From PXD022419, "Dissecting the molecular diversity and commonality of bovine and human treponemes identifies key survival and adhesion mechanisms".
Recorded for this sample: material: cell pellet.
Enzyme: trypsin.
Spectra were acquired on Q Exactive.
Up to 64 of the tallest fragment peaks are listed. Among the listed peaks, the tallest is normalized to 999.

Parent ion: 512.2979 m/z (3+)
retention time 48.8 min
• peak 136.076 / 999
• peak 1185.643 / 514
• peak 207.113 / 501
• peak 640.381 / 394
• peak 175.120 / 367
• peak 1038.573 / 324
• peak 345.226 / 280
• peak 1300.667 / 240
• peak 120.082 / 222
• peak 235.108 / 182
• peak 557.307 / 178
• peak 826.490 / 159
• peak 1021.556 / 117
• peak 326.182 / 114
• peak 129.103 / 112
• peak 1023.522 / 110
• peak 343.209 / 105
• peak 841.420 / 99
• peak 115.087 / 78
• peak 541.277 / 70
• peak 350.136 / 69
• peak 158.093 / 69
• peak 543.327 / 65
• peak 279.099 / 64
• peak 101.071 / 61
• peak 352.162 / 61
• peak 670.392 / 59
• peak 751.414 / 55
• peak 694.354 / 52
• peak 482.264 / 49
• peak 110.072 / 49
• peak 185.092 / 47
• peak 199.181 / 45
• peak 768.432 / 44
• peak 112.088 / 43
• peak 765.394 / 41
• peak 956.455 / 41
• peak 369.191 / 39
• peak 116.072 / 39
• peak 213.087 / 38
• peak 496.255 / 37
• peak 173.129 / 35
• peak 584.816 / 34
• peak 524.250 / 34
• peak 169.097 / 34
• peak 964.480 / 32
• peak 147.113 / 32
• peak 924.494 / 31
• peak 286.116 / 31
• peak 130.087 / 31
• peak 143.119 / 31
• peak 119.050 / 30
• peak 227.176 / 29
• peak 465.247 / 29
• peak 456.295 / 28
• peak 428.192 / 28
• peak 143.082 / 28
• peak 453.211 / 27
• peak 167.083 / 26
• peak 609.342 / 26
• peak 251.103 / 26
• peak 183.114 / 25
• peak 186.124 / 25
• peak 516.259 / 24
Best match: AANGNILIQPSIPAR, 99%
Calculated mass: 1533.8627 Da; Precursor error: +6.0 ppm; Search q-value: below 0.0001; From protein: Alpha-mannosidase (FUT82_03790, A0AAE6ISU0); Precursor neutral mass: 1533.872 Da
Identified fragments:
m/z 101.07: Q immonium
m/z 112.09: R-17 immonium
m/z 115.09: a2
m/z 143.08: b2
m/z 158.09: y1-17
m/z 175.12: y1
m/z 286.12: int. NGN
m/z 326.18: y3-17
m/z 343.21: y3
m/z 428.19: b5
m/z 456.30: y4
m/z 524.25: b6-17
m/z 541.28: b6
m/z 543.33: y5
m/z 640.38: y6
m/z 751.41: y7-17
m/z 768.43: y7
Likely also present: AYDFPDRIPDAVR, 3+, precursor 512.26. Ions: b2 235.11, y3 345.23, b3 350.14, y5 557.31, y6 670.39, y7 826.49, y9 1038.57, y10 1185.64, y11 1300.67